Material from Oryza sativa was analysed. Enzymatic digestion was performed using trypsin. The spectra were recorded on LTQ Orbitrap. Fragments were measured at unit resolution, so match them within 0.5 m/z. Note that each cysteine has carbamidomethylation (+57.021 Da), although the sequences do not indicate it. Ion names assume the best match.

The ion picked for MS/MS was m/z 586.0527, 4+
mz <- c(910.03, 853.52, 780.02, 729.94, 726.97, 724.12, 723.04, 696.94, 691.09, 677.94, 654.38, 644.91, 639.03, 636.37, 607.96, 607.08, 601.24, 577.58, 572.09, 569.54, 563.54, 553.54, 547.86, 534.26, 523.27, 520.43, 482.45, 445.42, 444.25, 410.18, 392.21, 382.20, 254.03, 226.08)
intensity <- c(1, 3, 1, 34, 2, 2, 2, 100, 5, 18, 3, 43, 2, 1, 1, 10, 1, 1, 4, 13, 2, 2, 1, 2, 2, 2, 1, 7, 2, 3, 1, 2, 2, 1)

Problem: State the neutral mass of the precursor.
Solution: Multiplying (m/z − 1.00728) by 4 gives a neutral mass of 2340.182 Da.

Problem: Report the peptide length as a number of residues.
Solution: 22 residues in total.

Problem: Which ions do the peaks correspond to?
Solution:
410.18: b5
444.25: y4
445.42: y8^2
520.43: y14^3
523.27: b6
569.54: y15^3
607.08: y16^3
636.37: b7
644.91: y17^3
677.94: y18^3
696.94: y19^3
726.97: b14^2
729.94: y20^3
853.52: y15^2

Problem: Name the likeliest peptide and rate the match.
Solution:
  GPVGVILFNHSDTDFAVKPGDR (confident, 99%)

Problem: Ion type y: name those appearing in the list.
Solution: y4, y8, y14, y15, y16, y17, y18, y19 and y20.

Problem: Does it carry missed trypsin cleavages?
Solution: Count: 0.

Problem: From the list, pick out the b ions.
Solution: b5, b6, b7 and b14.

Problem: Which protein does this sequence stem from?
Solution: Deoxyuridine 5'-triphosphate nucleotidohydrolase (DUT, Q10FF9), residues 115 to 136 (shared; other genes: 1).